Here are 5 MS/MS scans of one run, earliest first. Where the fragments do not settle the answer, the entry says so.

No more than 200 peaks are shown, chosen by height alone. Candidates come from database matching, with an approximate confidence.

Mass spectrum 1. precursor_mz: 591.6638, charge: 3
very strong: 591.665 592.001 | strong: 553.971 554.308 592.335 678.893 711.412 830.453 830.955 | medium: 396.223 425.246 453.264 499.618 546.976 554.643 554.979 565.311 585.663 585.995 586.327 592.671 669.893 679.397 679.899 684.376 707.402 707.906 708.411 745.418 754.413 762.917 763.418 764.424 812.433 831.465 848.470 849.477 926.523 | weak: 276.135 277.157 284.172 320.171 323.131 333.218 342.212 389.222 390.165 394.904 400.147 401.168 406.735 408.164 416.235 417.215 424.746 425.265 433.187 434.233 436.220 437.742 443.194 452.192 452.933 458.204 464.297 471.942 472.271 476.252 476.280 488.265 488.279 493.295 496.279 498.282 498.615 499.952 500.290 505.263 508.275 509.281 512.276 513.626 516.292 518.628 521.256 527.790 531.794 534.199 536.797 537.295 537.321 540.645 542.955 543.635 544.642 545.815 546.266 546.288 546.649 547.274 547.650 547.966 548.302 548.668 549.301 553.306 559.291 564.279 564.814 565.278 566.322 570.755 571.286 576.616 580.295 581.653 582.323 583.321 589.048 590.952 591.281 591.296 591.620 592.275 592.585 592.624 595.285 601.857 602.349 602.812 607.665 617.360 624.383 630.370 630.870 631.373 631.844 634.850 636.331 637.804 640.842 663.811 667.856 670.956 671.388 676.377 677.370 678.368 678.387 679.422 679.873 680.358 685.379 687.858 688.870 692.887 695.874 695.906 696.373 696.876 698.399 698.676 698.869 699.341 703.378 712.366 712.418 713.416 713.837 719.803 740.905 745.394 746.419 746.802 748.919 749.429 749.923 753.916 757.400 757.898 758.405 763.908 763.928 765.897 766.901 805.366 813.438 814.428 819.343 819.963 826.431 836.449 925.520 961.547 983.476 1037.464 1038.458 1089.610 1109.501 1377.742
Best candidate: LYT(-h2o)GPGLQIHSIQVHK - highly likely, 90%
Molecular formula: C82H129N23O21; Monoisotopic mass: 1771.9733 Da; Bonds covered: 14 of 15; Order not fixed by the main ion series: H15-K16
What each peak is: 277.16 b(2), 284.17 y(2), 389.22 a(4), 396.22 internal PGLQ, 416.24 y(7)-NH3++, 417.22 b(4), 424.75 y(7)++, 471.94 y(13)+++, 472.27 y(13)+++ isotope, 499.62 y(14)+++, 499.95 y(14)+++ isotope, 531.79 b(10)++, 536.80 y(9)-NH3++, 553.97 y(15)+++, 554.31 y(15)+++ isotope, 554.64 y(15)+++ 2nd isotope, 554.98 y(15)+++ 3rd isotope, 571.29 b(6), 585.66 precursor-H2O+++, 586.00 precursor-H2O+++ isotope, 586.33 precursor-H2O+++ 2nd isotope, 591.67 precursor+++, 592.00 precursor+++ isotope, 592.34 precursor+++ 2nd isotope, 592.67 precursor+++ 3rd isotope, 601.86 y(10)++, 624.38 y(5), 630.37 y(11)++, 630.87 y(11)++ isotope, 631.37 y(11)++ 2nd isotope, 631.84 b(12)++, 669.89 y(12)-H2O++, 678.89 y(12)++, 679.40 y(12)++ isotope, 679.90 y(12)++ 2nd isotope, 684.38 b(7), 685.38 b(7) isotope, 695.87 b(13)++, 696.37 b(13)++ isotope, 696.88 b(13)++ 2nd isotope, 698.40 y(13)-H2O++, 707.40 y(13)++, 707.91 y(13)++ isotope, 708.41 y(13)++ 2nd isotope, 711.41 y(6), 712.42 y(6) isotope, 745.42 b(14)++, 748.92 y(14)++, 812.43 b(8), 813.44 b(8) isotope, 830.45 y(15)++, 830.96 y(15)++ isotope, 831.47 y(15)++ 2nd isotope, 848.47 y(7), 849.48 y(7) isotope, 925.52 b(9), 961.55 y(8), 1089.61 y(9)

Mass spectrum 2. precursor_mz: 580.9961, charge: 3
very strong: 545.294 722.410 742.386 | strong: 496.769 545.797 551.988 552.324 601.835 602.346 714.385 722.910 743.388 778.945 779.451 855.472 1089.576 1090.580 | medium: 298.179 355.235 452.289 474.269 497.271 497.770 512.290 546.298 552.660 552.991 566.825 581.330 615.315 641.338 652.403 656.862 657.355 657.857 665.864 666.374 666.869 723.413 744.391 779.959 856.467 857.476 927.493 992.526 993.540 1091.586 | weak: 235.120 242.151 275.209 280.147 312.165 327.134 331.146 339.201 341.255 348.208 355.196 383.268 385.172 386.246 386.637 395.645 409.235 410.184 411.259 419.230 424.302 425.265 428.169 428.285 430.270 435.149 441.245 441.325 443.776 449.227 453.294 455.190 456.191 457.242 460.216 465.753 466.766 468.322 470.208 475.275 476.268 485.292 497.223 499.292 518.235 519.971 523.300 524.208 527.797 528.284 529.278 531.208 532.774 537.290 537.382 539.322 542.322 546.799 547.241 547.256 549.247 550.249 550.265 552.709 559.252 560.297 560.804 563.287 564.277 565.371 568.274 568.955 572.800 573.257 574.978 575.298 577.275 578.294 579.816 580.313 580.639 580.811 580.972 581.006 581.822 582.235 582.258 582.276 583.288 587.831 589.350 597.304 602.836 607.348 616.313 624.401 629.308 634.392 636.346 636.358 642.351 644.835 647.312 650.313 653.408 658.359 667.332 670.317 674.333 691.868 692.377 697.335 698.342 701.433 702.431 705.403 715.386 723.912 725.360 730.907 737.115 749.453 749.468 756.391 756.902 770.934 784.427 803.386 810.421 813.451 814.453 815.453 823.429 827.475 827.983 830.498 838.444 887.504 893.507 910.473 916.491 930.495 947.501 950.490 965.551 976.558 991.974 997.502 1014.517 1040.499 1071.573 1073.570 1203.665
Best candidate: SPLLQLPHITE(-h2o)NQLR - less likely, 30%; else SPLLQLPHIT(-h2o)ENQLR - less likely, 15%
Positional isomers that this scan does not fully resolve.
What each peak is (best match): 235.12 internal PH, 242.15 internal LQ, 298.18 b(3), 312.17 y(5)-H2O++, 339.20 internal QLP, 355.24 internal LLQ, 383.27 a(4), 411.26 b(4), 419.23 y(7)-H2O++, 452.29 internal PLLQ, 453.29 internal PLLQ isotope, 455.19 internal TE(-h2o)NQ, 496.77 y(8)++, 497.27 y(8)++ isotope, 497.77 y(8)++ 2nd isotope, 512.29 y(4)-H2O, 539.32 b(5), 542.32 b(10)-NH3++, 545.29 y(9)++, 545.80 y(9)++ isotope, 546.30 y(9)++ 2nd isotope, 546.80 y(9)++ 3rd isotope, 551.99 y(14)+++, 552.32 y(14)+++ isotope, 552.66 y(14)+++ 2nd isotope, 552.99 y(14)+++ 3rd isotope, 565.37 internal PLLQL, 601.84 y(10)++, 634.39 b(6)-H2O, 641.34 y(5), 652.40 b(6), 653.41 b(6) isotope, 656.86 y(11)-H2O++, 657.36 y(11)-NH3++, 657.86 y(11)-NH3++ isotope, 658.36 y(11)-NH3++ 2nd isotope, 665.86 y(11)++, 722.41 y(12)++, 722.91 y(12)++ isotope, 723.41 y(12)++ 2nd isotope, 723.91 y(12)++ 3rd isotope, 725.36 y(6)-NH3, 742.39 y(6), 743.39 y(6) isotope, 744.39 y(6) 2nd isotope, 749.45 b(7), 778.95 y(13)++, 779.45 y(13)++ isotope, 779.96 y(13)++ 2nd isotope, 827.48 y(14)++, 827.98 y(14)++ isotope, 838.44 y(7)-NH3, 855.47 y(7), 992.53 y(8), 1071.57 y(9)-H2O, 1089.58 y(9), 1090.58 y(9) isotope, 1091.59 y(9) 2nd isotope

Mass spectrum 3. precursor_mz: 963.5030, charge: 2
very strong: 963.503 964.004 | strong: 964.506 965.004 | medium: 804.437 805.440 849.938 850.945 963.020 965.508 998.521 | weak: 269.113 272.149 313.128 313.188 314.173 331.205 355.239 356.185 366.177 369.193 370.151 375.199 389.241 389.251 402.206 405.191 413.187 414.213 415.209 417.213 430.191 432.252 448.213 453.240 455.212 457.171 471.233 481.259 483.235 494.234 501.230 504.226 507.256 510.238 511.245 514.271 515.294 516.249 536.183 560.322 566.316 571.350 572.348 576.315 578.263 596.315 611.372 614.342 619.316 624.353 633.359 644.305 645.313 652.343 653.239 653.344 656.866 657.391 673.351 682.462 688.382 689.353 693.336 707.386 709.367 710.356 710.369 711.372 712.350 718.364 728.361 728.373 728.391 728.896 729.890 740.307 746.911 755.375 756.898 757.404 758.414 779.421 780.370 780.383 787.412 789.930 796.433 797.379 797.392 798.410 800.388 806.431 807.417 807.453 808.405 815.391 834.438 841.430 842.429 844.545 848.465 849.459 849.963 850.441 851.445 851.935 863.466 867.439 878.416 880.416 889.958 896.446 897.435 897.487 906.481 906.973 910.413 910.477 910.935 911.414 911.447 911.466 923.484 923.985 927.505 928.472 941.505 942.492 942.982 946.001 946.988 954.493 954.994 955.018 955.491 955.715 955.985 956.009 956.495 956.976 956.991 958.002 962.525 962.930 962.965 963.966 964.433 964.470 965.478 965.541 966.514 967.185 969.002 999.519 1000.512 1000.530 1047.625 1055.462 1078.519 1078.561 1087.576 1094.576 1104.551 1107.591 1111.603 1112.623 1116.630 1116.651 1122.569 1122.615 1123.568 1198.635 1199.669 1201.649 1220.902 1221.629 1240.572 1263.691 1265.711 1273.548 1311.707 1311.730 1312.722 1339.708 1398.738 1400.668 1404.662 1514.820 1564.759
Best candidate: NLWGGSLSIGHPFGATGVR - almost certain, 99%
Molecular formula: C87H132N26O24; Monoisotopic mass: 1924.9908 Da; Bonds covered: 16 of 18; Order not fixed by the main ion series: G17-R19
What each peak is: 331.21 y(3), 414.21 b(3), 432.25 y(4), 471.23 b(4), 510.24 b(5)-H2O, 560.32 y(6), 707.39 y(7), 710.36 b(7)-H2O, 712.35 b(14)++, 728.36 b(7), 728.39 y(15)++, 728.90 y(15)++ isotope, 756.90 y(16)++, 757.40 y(16)++ isotope, 787.41 y(8)-NH3, 797.39 b(8)-H2O, 798.41 b(16)++, 804.44 y(8), 805.44 y(8) isotope, 815.39 b(8), 841.43 y(17)-NH3++, 849.94 y(17)++, 850.44 y(17)++ isotope, 850.95 y(17)++ 2nd isotope, 851.45 y(17)++ 3rd isotope, 867.44 b(18)-H2O++, 897.49 y(18)-H2O++, 906.48 y(18)++, 910.48 b(9)-H2O, 911.47 b(9)-NH3, 923.48 y(9)-H2O, 928.47 b(9), 941.51 y(9), 954.49 precursor-H2O++, 954.99 precursor-NH3++, 955.49 precursor-NH3++ isotope, 955.99 precursor-NH3++ 2nd isotope, 956.50 precursor-NH3++ 3rd isotope, 963.50 precursor++, 964.00 precursor++ isotope, 964.51 precursor++ 2nd isotope, 965.00 precursor++ 3rd isotope, 998.52 y(10), 999.52 y(10) isotope, 1000.53 y(10) 2nd isotope, 1094.58 y(11)-NH3, 1104.55 b(11)-H2O, 1111.60 y(11), 1122.57 b(11), 1123.57 b(11) isotope, 1198.64 y(12), 1311.71 y(13), 1398.74 y(14)

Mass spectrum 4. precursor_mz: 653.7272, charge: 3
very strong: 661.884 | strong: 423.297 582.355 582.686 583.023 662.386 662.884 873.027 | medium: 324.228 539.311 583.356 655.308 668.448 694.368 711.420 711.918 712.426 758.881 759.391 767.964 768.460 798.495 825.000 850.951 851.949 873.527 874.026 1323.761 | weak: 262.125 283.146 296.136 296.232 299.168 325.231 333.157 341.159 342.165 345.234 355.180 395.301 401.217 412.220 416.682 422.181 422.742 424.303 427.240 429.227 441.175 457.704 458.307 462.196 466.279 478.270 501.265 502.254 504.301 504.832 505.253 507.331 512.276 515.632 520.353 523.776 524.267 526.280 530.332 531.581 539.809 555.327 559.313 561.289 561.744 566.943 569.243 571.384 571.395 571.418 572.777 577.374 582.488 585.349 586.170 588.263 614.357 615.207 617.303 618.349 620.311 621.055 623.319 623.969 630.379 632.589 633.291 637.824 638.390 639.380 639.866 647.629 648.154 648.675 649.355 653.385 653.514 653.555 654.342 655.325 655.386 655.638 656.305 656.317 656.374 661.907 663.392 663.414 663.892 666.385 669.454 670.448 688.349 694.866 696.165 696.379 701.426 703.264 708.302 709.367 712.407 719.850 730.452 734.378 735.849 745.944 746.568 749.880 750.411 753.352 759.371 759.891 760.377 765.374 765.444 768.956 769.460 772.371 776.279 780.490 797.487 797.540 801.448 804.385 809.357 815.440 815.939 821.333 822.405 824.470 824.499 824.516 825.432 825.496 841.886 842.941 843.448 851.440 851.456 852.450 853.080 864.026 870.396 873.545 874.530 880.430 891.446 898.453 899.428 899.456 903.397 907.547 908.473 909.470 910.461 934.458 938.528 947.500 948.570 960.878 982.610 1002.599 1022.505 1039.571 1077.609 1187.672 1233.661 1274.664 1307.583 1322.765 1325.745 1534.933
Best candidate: TIPLLVPGWK(cam)EPIIIGR - more likely than not, 70%
What each peak is: 324.23 internal IPL, 325.23 internal IPL isotope, 341.16 internal PGW, 412.22 internal K(cam)EP, 423.30 internal PLLV, 424.30 internal PLLV isotope, 429.23 internal GWK(cam), 458.31 y(4), 520.35 b(5)-H2O, 526.28 internal PGWK(cam), 571.38 y(5), 577.37 internal PLLVPG, 582.36 y(15)+++, 582.69 y(15)+++ isotope, 583.02 y(15)+++ 2nd isotope, 583.36 y(15)+++ 3rd isotope, 655.33 internal PGWK(cam)E, 661.88 y(11)++, 662.39 y(11)++ isotope, 662.88 y(11)++ 2nd isotope, 663.39 y(11)++ 3rd isotope, 668.45 y(6), 669.45 y(6) isotope, 711.42 y(12)++, 711.92 y(12)++ isotope, 712.43 y(12)++ 2nd isotope, 767.96 y(13)++, 768.46 y(13)++ isotope, 768.96 y(13)++ 2nd isotope, 769.46 y(13)++ 3rd isotope, 797.49 y(7), 824.50 y(14)++, 825.00 y(14)++ isotope, 825.50 y(14)++ 2nd isotope, 864.03 y(15)-H2O++, 873.03 y(15)++, 873.53 y(15)++ isotope, 874.03 y(15)++ 2nd isotope, 874.53 y(15)++ 3rd isotope, 982.61 y(8), 1322.77 y(11), 1534.93 y(13)

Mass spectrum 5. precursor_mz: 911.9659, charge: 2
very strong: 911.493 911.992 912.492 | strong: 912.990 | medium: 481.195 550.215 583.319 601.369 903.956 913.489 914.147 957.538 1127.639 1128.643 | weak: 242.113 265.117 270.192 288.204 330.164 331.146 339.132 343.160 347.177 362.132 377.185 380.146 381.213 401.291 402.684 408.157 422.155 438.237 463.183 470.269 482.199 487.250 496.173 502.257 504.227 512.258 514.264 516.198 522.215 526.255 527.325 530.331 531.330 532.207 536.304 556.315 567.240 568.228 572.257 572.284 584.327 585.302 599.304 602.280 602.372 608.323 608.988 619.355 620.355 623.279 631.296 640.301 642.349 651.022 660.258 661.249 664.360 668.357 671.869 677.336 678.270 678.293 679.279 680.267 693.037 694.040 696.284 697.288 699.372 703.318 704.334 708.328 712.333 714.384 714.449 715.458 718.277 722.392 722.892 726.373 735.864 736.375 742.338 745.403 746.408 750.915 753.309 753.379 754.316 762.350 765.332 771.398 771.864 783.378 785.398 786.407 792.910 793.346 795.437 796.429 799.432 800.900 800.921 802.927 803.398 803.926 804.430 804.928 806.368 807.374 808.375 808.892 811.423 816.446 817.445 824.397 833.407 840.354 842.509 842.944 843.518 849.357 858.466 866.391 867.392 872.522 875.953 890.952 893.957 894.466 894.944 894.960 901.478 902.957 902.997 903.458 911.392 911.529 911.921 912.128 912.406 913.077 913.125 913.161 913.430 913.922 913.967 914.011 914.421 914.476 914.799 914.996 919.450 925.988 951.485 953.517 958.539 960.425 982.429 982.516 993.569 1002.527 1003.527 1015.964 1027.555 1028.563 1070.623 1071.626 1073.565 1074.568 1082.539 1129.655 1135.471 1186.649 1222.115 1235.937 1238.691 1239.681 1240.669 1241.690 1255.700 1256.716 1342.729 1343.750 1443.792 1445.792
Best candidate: TDYTSQGIDQLAELIR - more likely than not, 75%
What each peak is: 265.12 internal YT, 270.19 y(2)-H2O, 288.20 y(2), 362.13 b(3)-H2O, 380.15 b(3), 401.29 y(3), 463.18 b(4)-H2O, 470.27 y(8)-H2O++, 481.20 b(4), 482.20 b(4) isotope, 530.33 y(4), 531.33 y(4) isotope, 550.22 b(5)-H2O, 568.23 b(5), 601.37 y(5), 602.37 y(5) isotope, 619.36 y(11)-H2O++, 671.87 y(12)++, 678.27 b(6)-H2O, 679.28 b(6)-H2O isotope, 696.28 b(6), 697.29 b(6) isotope, 714.45 y(6), 715.46 y(6) isotope, 722.39 y(13)++, 722.89 y(13)++ isotope, 753.31 b(7), 754.32 b(7) isotope, 803.93 y(14)++, 804.43 y(14)++ isotope, 804.93 y(14)++ 2nd isotope, 842.51 y(7), 843.52 y(7) isotope, 849.36 b(8)-NH3, 866.39 b(8), 867.39 b(8) isotope, 902.96 precursor-H2O++, 903.46 precursor-H2O++ isotope, 903.96 precursor-H2O++ 2nd isotope, 957.54 y(8), 958.54 y(8) isotope, 1070.62 y(9), 1071.63 y(9) isotope, 1127.64 y(10), 1128.64 y(10) isotope, 1129.66 y(10) 2nd isotope, 1238.69 y(11)-NH3, 1255.70 y(11), 1342.73 y(12), 1443.79 y(13)

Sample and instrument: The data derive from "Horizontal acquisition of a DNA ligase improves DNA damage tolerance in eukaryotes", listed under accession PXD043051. The sample was taken from Adineta vaga. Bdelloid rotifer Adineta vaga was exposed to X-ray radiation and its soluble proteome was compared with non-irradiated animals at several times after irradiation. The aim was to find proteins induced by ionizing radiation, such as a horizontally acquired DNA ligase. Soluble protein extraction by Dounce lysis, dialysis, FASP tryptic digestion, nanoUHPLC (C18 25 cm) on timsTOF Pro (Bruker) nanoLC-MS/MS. Experimental condition: material: whole animal soluble protein extract. enzyme=trypsin. Instrument | timsTOF Pro.